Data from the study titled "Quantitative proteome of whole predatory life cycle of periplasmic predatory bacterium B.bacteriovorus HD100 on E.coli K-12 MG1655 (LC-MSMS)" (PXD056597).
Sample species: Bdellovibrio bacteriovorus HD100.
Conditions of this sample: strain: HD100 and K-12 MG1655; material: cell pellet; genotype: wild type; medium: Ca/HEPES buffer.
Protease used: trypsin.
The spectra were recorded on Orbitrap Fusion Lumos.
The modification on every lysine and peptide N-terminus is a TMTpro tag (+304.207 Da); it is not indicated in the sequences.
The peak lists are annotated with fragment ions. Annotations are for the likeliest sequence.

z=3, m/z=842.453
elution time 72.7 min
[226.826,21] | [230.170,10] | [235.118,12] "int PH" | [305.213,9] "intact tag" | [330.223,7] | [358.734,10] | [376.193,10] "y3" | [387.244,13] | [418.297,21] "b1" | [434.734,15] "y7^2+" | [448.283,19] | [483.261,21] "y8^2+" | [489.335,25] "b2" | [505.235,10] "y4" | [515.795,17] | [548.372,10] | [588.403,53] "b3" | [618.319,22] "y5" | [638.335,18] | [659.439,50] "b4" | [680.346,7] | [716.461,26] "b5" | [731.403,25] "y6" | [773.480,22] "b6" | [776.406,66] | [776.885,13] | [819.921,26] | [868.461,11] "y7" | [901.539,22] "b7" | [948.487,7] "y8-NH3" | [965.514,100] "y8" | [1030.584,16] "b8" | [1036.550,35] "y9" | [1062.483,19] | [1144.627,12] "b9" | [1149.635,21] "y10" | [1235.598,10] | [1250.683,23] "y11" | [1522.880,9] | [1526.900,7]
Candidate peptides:
1. IAVAGGQENMTLAPHLLENSR: confident
Mods: only the fixed ones; Calculated mass: 2524.3392 Da; Share of listed intensity explained: 67%; Bonds covered: 18 of 20; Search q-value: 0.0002; Organism: Bdellovibrio bacteriovorus; Measured neutral mass: 2524.337 Da; Residues the ladder does not order: N19-R21